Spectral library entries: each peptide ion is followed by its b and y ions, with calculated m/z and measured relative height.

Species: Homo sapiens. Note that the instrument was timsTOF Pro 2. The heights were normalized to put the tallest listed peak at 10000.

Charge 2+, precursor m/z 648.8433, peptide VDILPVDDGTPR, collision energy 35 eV
215.103[569] (b2) / 272.172[639] (y2) / 328.187[2942] (b3)
430.241[1019] (y4) / 441.271[629] (b4) / 545.268[769] (y5)
637.392[688] (b6) / 660.295[959] (y6) / 759.363[639] (y7)
856.416[10000] (y8) / 867.446[249] (b8) / 969.500[1365] (y9)
1082.584[618] (y10) / 1197.611[569] (y11)

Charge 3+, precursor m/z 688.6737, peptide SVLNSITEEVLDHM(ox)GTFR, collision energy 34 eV
322.187[6138] (y2) / 480.257[8296] (y4) / 501.267[6362] (b5)
725.835[9146] (y12++) / 764.351[4375] (y6) / 782.377[9204] (y13++)
825.893[10000] (y14++) / 879.378[5854] (y7) / 882.915[5908] (y15++)
939.457[6138] (y16++) / 973.484[9546] (b9) / 992.462[2500] (y8)
1091.530[3467] (y9) / 1220.573[3467] (y10)

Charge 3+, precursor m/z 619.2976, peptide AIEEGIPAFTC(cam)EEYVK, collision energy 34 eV
409.245[6626] (y3) / 500.235[10000] (b5) / 667.330[5161] (y5)
827.360[5669] (y6) / 928.408[7324] (y7) / 928.477[4331] (b9)

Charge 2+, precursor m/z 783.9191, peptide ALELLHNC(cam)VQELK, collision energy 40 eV
260.197[10000] (y2) / 389.239[6050] (y3) / 427.255[6587] (b4)
517.298[7998] (y4) / 540.339[3901] (b5) / 776.397[3708] (y6)
791.441[4683] (b7) / 890.440[8193] (y7) / 1027.499[2439] (y8)
1050.540[6196] (b9) / 1140.583[5220] (y9)

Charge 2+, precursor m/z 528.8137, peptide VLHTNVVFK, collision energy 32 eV
294.181[4275] (y2) / 350.219[1191] (b3) / 393.250[4170] (y3)
565.309[1995] (b5) / 606.361[2668] (y5) / 664.378[10000] (b6)
707.409[4561] (y6) / 763.446[3057] (b7) / 844.468[2539] (y7)
910.515[2590] (b8) / 957.552[2825] (y8)

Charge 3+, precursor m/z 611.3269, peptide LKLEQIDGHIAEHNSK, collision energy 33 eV
242.186[4023] (b2) / 348.188[811] (y3) / 355.270[7988] (b3)
484.313[4443] (b4) / 485.247[3423] (y4) / 517.785[8589] (b9++)
574.327[6274] (b10++) / 609.846[3574] (b11++) / 610.805[5464] (y11++)
612.372[4175] (b5) / 614.289[4175] (y5) / 685.326[5137] (y6)
725.456[3875] (b6) / 739.355[5166] (y13++) / 795.897[10000] (y14++)
798.410[4143] (y7) / 840.483[2913] (b7) / 859.945[5737] (y15++)
897.504[2583] (b8) / 935.469[2673] (y8) / 992.491[5586] (y9)
1034.563[3513] (b9) / 1107.518[1952] (y10)

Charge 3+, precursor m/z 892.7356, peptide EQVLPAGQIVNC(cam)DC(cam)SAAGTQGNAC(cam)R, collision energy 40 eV
432.193[9644] (y8++) / 577.251[9141] (y5) / 705.310[6216] (y6)
823.431[7715] (b8) / 863.379[10000] (y8) / 934.416[5859] (y9)
1210.049[7930] (y23++)

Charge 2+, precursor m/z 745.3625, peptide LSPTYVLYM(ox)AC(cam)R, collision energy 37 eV
335.150[9375] (y2) / 406.187[5210] (y3) / 553.222[5137] (y4)
661.356[9165] (b6) / 716.285[10000] (y5) / 829.370[1528] (y6)
928.438[6182] (y7) / 1091.501[6040] (y8)

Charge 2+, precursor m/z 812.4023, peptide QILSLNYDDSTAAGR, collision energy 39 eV
242.150[4028] (b2) / 355.234[4658] (b3) / 374.215[2629] (y4)
442.266[6738] (b4) / 475.262[3752] (y5) / 555.350[3232] (b5)
562.294[7671] (y6) / 669.393[6685] (b6) / 677.321[4712] (y7)
792.348[10000] (y8) / 832.456[1946] (b7) / 955.412[4548] (y9)
1069.454[7588] (y10) / 1182.539[2876] (y11) / 1269.571[2520] (y12)
1382.655[1918] (y13)

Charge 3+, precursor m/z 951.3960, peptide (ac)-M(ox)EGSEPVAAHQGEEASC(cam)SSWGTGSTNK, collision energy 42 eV
319.096[5825] (b2) / 376.117[6245] (b3) / 463.149[7046] (b4)
506.257[3418] (y5) / 664.326[5020] (y7) / 850.405[3545] (y8)
937.437[4854] (y9) / 1032.937[5908] (y20++) / 1123.442[5400] (b21++)
1130.998[3123] (y22++) / 1239.035[10000] (y24++)

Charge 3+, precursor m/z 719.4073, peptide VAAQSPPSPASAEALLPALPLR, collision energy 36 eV
333.719[2302] (y6++) / 666.430[8096] (y6) / 738.378[5717] (b8)
779.514[10000] (y7) / 892.598[8967] (y8) / 906.468[6825] (b10)
993.500[9525] (b11) / 1092.678[9683] (y10)

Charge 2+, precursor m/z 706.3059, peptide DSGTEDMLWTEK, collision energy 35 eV
260.088[2048] (b3) / 361.135[2008] (b4) / 377.203[5840] (y3)
490.178[2495] (b5) / 563.282[10000] (y4) / 605.205[2881] (b6)
676.366[2778] (y5) / 736.245[2739] (b7) / 807.407[4746] (y6)
922.434[2576] (y7) / 1035.409[1622] (b9) / 1051.476[2698] (y8)
1209.546[203] (y10)

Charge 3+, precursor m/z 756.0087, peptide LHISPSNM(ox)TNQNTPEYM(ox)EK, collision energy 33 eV
251.150[3918] (b2) / 364.234[3098] (b3) / 375.201[4963] (b7++)
406.678[8730] (y6++) / 423.191[7129] (y3) / 451.266[2649] (b4)
578.253[6270] (y9++) / 586.254[3992] (y4) / 620.293[7871] (b11++)
635.351[4402] (b6) / 677.314[6528] (b12++) / 685.798[6719] (y11++)
727.838[3992] (b13++) / 749.394[6719] (b7) / 812.349[10000] (y6)
896.429[3582] (b8) / 908.380[784] (y15++) / 913.397[3208] (y7)
995.935[4626] (b17++) / 997.477[2798] (b9) / 1008.438[4441] (y17++)
1027.440[2612] (y8) / 1111.520[3918] (b10) / 1239.579[1119] (b11)
1269.542[2277] (y10)